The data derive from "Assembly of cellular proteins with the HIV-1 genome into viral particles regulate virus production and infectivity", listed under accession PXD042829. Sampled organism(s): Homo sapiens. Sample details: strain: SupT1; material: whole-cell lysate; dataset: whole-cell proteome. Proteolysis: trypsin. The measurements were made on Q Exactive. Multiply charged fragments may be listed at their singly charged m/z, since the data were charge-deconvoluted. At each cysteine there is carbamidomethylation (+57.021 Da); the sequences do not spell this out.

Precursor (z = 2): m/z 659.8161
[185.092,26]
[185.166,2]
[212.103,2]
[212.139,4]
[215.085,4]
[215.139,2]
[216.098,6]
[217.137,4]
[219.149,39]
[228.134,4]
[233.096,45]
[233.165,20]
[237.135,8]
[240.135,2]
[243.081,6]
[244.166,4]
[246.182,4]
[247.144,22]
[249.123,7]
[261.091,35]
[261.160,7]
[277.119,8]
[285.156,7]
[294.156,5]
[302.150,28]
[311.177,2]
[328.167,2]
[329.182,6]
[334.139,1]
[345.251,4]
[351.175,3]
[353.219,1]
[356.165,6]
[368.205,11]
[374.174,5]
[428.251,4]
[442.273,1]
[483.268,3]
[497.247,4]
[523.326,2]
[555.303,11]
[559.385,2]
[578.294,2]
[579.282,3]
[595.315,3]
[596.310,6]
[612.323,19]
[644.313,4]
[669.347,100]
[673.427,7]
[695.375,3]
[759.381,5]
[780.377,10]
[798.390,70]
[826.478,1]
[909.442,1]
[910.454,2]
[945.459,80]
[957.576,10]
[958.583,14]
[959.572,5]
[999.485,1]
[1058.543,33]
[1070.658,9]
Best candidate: EMLFEGGPRPW (99%)
PTMs: none
Formula: C61H87N15O16S
Monoisotopic mass: 1317.6176 Da
Precursor mass error: +0.0 ppm
Explained intensity: 66%
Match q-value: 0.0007
Taxon: Homo sapiens
Specificity: one end was not made by the enzyme
Residues the ladder does not order: E1-M2, P8-R9, P10-W11
Fragment matches:
* 302.150 = y2
* 555.303 = y4
* 612.323 = y5
* 669.347 = y6
* 798.390 = y7
* 945.459 = y8
* 1058.543 = y9
* 261.091 = b2
* 374.174 = b3
* 780.377 = y7-H2O
* 243.081 = b2-H2O
* 356.165 = b3-H2O
* 233.096 = a2
* 212.103 = int(GGP)
* 233.165 = int(LF-CO)
* 249.123 = int(FE-CO)
* 261.160 = int(LF)
* 277.119 = int(FE)
* 334.139 = int(FEG)
* 368.205 = int(GGPR)